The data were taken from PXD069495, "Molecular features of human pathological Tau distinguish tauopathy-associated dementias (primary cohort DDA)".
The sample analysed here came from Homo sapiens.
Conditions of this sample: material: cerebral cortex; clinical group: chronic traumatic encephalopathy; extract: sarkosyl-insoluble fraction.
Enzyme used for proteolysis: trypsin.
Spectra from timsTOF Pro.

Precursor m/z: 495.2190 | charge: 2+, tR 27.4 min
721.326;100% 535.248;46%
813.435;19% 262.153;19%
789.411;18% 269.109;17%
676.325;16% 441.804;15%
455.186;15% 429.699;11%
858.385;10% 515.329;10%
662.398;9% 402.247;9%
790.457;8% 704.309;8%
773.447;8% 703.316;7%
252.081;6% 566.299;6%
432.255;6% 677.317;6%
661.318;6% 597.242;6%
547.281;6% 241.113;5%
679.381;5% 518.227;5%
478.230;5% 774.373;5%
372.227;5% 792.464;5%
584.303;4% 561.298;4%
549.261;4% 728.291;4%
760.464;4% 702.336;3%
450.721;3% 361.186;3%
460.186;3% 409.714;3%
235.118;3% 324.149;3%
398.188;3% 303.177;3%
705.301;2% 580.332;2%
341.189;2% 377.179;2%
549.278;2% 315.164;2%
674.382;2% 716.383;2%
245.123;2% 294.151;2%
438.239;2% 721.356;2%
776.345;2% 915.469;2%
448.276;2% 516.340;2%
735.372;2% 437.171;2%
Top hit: MHWGTDSR
Confidence: 99%
Modified residues: none
Precursor error: +5.0 ppm
Backbone bonds with an ion: 6 of 7
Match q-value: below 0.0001
Fragment assignments:
721.326;100% [y6] 535.248;46% [y5]
813.435;19% [?] 262.153;19% [y2]
789.411;18% [?] 269.109;17% [b2]
676.325;16% [?] 441.804;15% [?]
455.186;15% [b3] 429.699;11% [y7^2+]
858.385;10% [y7] 515.329;10% [?]
662.398;9% [?] 402.247;9% [?]
790.457;8% [?] 704.309;8% [y6-17]
773.447;8% [?] 703.316;7% [y6-18]
252.081;6% [?] 566.299;6% [?]
432.255;6% [?] 677.317;6% [?]
661.318;6% [?] 597.242;6% [?]
547.281;6% [?] 241.113;5% [a2]
679.381;5% [?] 518.227;5% [y5-17]
478.230;5% [y4] 774.373;5% [?]
372.227;5% [?] 792.464;5% [?]
584.303;4% [?] 561.298;4% [?]
549.261;4% [?] 728.291;4% [b6]
760.464;4% [?] 702.336;3% [?]
450.721;3% [?] 361.186;3% [?]
460.186;3% [int WGTD] 409.714;3% [?]
235.118;3% [?] 324.149;3% [int HW]
398.188;3% [?] 303.177;3% [?]
705.301;2% [?] 580.332;2% [?]
341.189;2% [?] 377.179;2% [y3]
549.278;2% [?] 315.164;2% [?]
674.382;2% [?] 716.383;2% [?]
245.123;2% [y2-17] 294.151;2% [?]
438.239;2% [?] 721.356;2% [?]
776.345;2% [?] 915.469;2% [?]
448.276;2% [?] 516.340;2% [?]
735.372;2% [?] 437.171;2% [b3-18]